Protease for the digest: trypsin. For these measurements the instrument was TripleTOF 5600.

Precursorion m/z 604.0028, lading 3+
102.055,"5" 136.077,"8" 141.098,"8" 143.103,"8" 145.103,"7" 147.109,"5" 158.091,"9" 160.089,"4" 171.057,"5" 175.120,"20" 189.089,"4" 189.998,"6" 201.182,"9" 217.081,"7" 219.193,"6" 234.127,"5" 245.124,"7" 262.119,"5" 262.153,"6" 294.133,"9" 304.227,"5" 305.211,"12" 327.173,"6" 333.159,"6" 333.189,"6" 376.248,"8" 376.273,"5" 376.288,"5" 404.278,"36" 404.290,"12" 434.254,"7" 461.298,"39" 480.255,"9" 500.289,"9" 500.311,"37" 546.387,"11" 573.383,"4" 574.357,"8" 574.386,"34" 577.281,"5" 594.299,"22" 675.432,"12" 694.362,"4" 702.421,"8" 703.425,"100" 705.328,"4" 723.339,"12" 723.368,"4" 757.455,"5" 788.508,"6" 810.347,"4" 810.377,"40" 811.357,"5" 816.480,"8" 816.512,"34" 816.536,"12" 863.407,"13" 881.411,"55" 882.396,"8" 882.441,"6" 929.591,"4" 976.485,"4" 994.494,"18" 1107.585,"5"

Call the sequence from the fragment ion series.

Charge 3+ and m/z 604.0028 put the neutral mass of the precursor at 1808.987 Da.

From the C-terminus, the y series, with water plus one proton (19.018) as its origin:
y1 175.120: +156.102 = R
y2 262.153: +87.033 = S
y3 333.189: +71.036 = A
y4 480.255: +147.066 = F
y5 594.299: +114.044 = N
y6 723.339: +129.040 = E
y7 810.377: +87.038 = S
y8 881.411: +71.034 = A
y9 994.494: +113.083 = L/I
y10 1107.585: +113.091 = L/I
Interval from the last y ion to the full peptide (MH+): 702.41 = residues not identified by this step

Stepping through the b ions from the N-terminus, beginning from a proton (1.007):
b1 404.278: +403.271 = V with the terminal +304.21
b2 461.298: +57.020 = G
b3 574.386: +113.088 = L/I
b4 703.425: +129.039 = E
b5 816.512: +113.087 = L/I
b6 929.591: +113.079 = L/I

With a calculated mass of 1808.994 Da, [+304.2054]-VGLELIASENFASR is the matched peptide. Telling L from I takes more than these masses.

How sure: near certain
Peak annotations: 175.120 y1, 262.153 y2, 333.189 y3, 480.255 y4, 594.299 y5, 723.339 y6, 810.377 y7, 881.411 y8, 994.494 y9, 1107.585 y10, 404.278 b1, 461.298 b2, 574.386 b3, 703.425 b4, 816.512 b5, 929.591 b6, 158.091 y1-NH3, 245.124 y2-NH3, 577.281 y5-NH3, 705.328 y6-H2O, 863.407 y8-H2O, 976.485 y9-H2O, 376.288 a1, 546.387 a3, 675.432 a4, 217.081 internal SE, 262.119 internal NF, 102.055 imm E, 305.211 tag ion